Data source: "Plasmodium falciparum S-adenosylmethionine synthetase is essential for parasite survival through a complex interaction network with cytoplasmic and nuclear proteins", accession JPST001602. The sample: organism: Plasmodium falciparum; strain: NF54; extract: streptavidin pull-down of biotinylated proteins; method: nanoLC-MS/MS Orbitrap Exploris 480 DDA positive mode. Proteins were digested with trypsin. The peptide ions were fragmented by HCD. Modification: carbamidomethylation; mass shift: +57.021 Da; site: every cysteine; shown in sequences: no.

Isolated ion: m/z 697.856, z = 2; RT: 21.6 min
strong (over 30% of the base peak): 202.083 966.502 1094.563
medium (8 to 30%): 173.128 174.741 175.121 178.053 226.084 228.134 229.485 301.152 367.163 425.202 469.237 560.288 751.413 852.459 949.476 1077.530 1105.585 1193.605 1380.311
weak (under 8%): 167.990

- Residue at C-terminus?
  Arginine (R).

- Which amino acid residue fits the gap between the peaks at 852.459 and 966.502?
  The gap is 114.043, which matches asparagine (N), residue mass 114.043.

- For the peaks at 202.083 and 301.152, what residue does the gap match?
  The gap amounts to 99.069; the matching residue is valine (V) at residue mass 99.068.

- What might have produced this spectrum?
  SNVQNTSNYVLR (prob. 0.99)

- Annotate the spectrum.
  - 175.121: y(1)
- 202.083: b(2)
- 228.134: int VQ
- 301.152: b(3)
- 751.413: y(6)
- 852.459: y(7)
- 949.476: y(8)-NH3
- 966.502: y(8)
- 1077.530: y(9)-NH3
- 1094.563: y(9)

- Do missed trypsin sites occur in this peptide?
  None present.

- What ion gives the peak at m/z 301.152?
  The peak at m/z 301.152 is b(3): the first 3 residues (SNV), charge 1+.

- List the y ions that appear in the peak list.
  y1, y6, y7, y8 and y9.

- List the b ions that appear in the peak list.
  b2 and b3.